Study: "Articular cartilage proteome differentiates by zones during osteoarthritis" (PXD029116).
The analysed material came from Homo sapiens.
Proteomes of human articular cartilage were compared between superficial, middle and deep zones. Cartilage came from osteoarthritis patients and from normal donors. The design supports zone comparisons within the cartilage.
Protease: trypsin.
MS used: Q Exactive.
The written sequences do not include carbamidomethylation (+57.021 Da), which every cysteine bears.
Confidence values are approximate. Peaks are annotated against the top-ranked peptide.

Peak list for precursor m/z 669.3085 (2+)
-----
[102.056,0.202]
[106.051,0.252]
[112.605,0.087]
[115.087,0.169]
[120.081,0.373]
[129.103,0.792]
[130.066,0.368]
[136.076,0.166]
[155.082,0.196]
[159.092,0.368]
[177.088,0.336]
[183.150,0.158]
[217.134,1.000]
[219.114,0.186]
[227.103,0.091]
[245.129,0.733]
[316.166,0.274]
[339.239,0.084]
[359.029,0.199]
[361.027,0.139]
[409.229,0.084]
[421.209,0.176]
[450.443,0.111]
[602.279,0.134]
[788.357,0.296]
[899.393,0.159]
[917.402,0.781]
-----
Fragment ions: y(1) +S = 106.051, y(2) +A = 177.088, y(4) +PF = 421.209, b(6) = 602.279, b(7) +W = 788.357, b(8) +E = 917.402, b(8)-H2O = 899.393, internal-PFA = 316.166, immonium E = 102.056, immonium F = 120.081, immonium W = 159.092
Candidate: KAADDTWEPFAS (very likely)
Intensity explained: 42% | Cleavages seen: 5 of 11 | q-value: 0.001 | From protein: Transthyretin (TTR, P02766) | Protein positions: 55-66 | Neutral mass: 1336.602 Da | Peptide ends: one end was not made by the enzyme